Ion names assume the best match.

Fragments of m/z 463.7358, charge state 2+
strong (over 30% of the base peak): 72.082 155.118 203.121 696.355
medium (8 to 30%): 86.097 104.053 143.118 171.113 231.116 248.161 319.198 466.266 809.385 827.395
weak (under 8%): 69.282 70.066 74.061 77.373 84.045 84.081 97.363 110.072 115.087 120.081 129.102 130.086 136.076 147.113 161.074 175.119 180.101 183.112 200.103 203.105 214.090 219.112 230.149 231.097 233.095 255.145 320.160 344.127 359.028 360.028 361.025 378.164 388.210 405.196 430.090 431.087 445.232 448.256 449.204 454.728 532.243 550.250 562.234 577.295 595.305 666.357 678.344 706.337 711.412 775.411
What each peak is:
y1 147.113
y2 248.161
y3 319.198
y4 466.266
y5 595.305
y6 696.355
y7 827.395
b2 231.116
y1-H2O 129.102
y1-NH3 130.086
y2-H2O 230.149
y4-H2O 448.256
y5-H2O 577.295
y6-H2O 678.344
y7-H2O 809.385
y7-H2O++ 405.196
a2 203.121
prec-H2O++ 454.728
FA internal 219.112
TE internal 231.097
MT internal 233.095
FAT internal 320.160
TEF internal 378.164
TEFA internal 449.204
immonium V 72.082
immonium T 74.061
immonium E-H2O 84.045
immonium K-NH3 84.081
immonium M 104.053
immonium F 120.081
Call: VMTEFATK - 99%
Modified residues: none | Monoisotopic mass: 925.4579 Da | Error: -0.9 ppm | Share of listed intensity explained: 69% | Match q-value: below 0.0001 | Species: Paracoccus denitrificans | Neutral mass: 925.457 Da | Order not fixed by the main ion series: none

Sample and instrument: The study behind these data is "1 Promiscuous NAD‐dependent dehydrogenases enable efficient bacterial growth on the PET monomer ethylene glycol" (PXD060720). Organism(s): Paracoccus denitrificans SD1. Experimental condition: material: cells. Protease: trypsin. Fragmentation by HCD; spectra measured on Orbitrap Exploris 480.